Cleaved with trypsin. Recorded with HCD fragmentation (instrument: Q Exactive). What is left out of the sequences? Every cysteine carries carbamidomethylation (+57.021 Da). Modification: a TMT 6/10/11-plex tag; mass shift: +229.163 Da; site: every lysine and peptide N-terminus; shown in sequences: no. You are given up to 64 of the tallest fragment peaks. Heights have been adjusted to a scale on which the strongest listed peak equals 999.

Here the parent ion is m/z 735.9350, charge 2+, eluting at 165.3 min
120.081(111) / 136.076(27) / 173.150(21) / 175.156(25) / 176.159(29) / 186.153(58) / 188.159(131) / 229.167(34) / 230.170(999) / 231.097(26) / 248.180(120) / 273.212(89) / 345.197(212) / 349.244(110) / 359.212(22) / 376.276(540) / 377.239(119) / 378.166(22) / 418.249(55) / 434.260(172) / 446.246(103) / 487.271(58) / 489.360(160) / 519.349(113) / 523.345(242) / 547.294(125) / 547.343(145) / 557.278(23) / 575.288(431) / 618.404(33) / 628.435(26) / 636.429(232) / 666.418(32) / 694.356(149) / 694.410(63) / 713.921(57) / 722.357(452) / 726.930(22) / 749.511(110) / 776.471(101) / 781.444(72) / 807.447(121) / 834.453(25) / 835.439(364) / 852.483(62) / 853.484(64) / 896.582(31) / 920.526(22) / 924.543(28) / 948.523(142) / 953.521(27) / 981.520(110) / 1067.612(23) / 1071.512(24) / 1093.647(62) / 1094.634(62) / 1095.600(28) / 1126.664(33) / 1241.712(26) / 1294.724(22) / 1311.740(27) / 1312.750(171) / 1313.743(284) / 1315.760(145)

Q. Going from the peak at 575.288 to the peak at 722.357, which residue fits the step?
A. With a residue mass of 147.068, phenylalanine (F) matches the gap of 147.069.

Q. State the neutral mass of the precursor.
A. M = (m/z − 1.00728) × 2 = 1469.855 Da.

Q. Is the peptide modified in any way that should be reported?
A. No, none.

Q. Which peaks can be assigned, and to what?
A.
ion	m/z
y1 +K	376.276
y2 +F	523.345
y3 +L	636.429
y4 +I	749.511
y5 +F	896.582
y7 +TE	1126.664
b1 +D	345.197
b2 +T	446.246
b3 +E	575.288
b4 +F	722.357
b5 +I	835.439
b6 +L	948.523
b7 +F	1095.600
b3-H2O	557.278
a2	418.249
a3	547.294
a4	694.356
a5	807.447
a6	920.526
parent-H2O^2	726.930
TE internal	231.097
TEF internal	378.166
Imm-F	120.081
intact tag	230.170

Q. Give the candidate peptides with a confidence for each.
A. DTEFILFK
Estimated confidence: confident

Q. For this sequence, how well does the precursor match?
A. We calculate m/z 735.9341, so the error is +1.3 ppm.

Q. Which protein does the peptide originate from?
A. Conserved oligomeric Golgi complex subunit 3 (COG3, Q96JB2), residues 776 to 783.

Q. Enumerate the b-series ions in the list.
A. b1, b2, b3, b4, b5, b6 and b7.